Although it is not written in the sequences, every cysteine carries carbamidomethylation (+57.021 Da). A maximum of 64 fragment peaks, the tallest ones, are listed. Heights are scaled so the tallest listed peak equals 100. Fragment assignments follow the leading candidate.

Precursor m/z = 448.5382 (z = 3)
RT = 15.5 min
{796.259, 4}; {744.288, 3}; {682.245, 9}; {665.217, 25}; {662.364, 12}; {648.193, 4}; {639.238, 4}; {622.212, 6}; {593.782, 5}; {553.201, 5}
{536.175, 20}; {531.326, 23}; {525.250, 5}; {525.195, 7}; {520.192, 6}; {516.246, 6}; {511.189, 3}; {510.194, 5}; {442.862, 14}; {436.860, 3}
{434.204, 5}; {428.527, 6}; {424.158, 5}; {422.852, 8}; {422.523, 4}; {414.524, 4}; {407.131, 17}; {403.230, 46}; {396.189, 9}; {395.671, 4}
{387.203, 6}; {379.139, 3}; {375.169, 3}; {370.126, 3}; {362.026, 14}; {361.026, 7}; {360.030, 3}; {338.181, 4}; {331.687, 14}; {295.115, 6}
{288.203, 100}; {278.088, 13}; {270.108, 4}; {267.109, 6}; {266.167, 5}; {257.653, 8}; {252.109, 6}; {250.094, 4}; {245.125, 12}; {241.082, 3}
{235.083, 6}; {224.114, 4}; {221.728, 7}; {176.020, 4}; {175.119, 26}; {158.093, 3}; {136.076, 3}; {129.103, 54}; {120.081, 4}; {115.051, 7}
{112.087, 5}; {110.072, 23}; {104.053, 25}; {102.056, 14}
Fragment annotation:
* 175.119 = y1
* 288.203 = y2
* 403.230 = y3
* 531.326 = y4
* 266.167 = y4(2+)
* 662.364 = y5
* 331.687 = y5(2+)
* 525.250 = y8(2+)
* 593.782 = y9(2+)
* 396.189 = y9(3+)
* 295.115 = b2
* 424.158 = b3
* 553.201 = b4
* 682.245 = b5
* 158.093 = y1-NH3
* 257.653 = y4-NH3(2+)
* 387.203 = y6-H2O(2+)
* 516.246 = y8-H2O(2+)
* 278.088 = b2-NH3
* 407.131 = b3-NH3
* 536.175 = b4-NH3
* 665.217 = b5-NH3
* 796.259 = b6-NH3
* 520.192 = b8-NH3(2+)
* 442.862 = p-NH3(3+)
* 267.109 = internal HE
* 375.169 = internal MKD
* 525.195 = internal HEEE
* 102.056 = Imm-E
* 104.053 = Imm-M
* 110.072 = Imm-H
* 112.087 = Imm-R-NH3
Peptide call: (+43.01)-NHEEEMKDLR
Confidence: 90%
Elemental formula: C53H86N18O21S | Error: -0.6 ppm | Intensity explained: 69% | Protein's organism: Homo sapiens | Observed mass: 1342.593 Da | Order taken from the database: none

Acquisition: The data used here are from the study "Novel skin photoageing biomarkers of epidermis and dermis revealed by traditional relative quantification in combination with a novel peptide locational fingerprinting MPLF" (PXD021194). Sample: Homo sapiens. Experimental condition: material: skin epidermis. The protease here was trypsin. The mass spectrometer used was Q Exactive, with HCD as the fragmentation method.